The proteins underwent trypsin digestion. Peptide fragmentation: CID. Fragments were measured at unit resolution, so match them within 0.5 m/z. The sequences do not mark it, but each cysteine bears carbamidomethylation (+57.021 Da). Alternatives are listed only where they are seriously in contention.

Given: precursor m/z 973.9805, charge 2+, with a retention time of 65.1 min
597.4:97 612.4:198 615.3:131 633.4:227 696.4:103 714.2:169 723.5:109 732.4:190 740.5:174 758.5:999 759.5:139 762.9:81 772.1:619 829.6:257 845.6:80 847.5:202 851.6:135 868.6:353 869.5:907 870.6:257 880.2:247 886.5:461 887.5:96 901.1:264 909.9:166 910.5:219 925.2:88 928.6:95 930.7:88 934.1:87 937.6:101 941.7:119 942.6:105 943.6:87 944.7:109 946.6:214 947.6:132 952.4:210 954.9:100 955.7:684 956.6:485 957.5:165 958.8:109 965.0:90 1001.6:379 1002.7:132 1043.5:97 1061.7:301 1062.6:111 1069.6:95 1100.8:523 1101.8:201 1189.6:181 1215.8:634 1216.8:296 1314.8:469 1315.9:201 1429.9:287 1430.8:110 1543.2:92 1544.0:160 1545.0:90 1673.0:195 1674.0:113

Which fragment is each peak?
615.3 b6-H2O+, 633.4 b6+, 732.4 b7+, 758.5 y6+, 759.5 y6+ isotope, 772.1 y13++, 829.6 y14++ or b8-H2O+, 847.5 b8+, 868.6 y7-H2O+, 880.2 y15++, 886.5 y7+, 887.5 y7+ isotope, 901.1 b16++, 928.6 b9-H2O+, 946.6 b9+, 947.6 b9+ isotope, 965.0 prec-H2O++, 1001.6 y8+, 1002.7 y8+ isotope, 1043.5 b10-H2O+, 1061.7 b10+, 1062.6 b10+ isotope, 1100.8 y9+, 1101.8 y9+ isotope, 1189.6 b11+, 1215.8 y10+, 1216.8 y10+ isotope, 1314.8 y11+, 1315.9 y11+ isotope, 1429.9 y12+, 1430.8 y12+ isotope, 1544.0 b14+, 1545.0 b14+ isotope, 1673.0 b15+, 1674.0 b15+ isotope

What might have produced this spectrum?
TSTDLDVDVDQPKEEKK
Match probability: 99%

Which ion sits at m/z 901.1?
m/z 901.1 is identified as b16++, representing the first 16 residues (TSTDLDVDVDQPKEEK), charge 2+.

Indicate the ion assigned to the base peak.
m/z 758.5 is identified as y6+, representing the last 6 residues (PKEEKK), charge 1+.

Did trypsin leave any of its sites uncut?
Missed cleavage count: 2; located after K13 and K16.

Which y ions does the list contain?
y6, y7, y8, y9, y10, y11, y12, y13 and y15.